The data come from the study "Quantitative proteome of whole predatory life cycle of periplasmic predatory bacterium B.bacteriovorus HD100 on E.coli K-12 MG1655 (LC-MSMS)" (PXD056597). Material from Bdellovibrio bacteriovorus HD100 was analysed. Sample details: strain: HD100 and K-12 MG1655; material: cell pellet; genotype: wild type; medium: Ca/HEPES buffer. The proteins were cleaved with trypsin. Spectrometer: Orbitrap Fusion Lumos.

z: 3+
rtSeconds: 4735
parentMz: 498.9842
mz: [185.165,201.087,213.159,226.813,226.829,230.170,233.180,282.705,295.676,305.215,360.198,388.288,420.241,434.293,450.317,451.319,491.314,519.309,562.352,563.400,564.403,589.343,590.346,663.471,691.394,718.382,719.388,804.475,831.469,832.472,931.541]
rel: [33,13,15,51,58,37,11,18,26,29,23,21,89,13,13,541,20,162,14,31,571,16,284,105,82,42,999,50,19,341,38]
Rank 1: [TMTpro]-DVAELVLK[TMTpro], very high, 99%
Calculated monoisotopic mass: 1493.9314 Da; From protein: Outer membrane efflux protein (tolC, Q6MP65); Residues: 34-41; Organism: Bdellovibrio bacteriovorus
What each peak is: 185.17 = int. LV-CO, 201.09 = int. AE, 213.16 = int. LV, 282.71 = y2^2, 305.22 = whole tag, 420.24 = b1, 434.29 = y1-NH3, 451.32 = y1, 491.31 = a2, 519.31 = b2, 562.35 = a3, 564.40 = y2, 590.35 = b3, 663.47 = y3, 691.39 = a4, 719.39 = b4, 804.48 = a5, 832.47 = b5, 931.54 = b6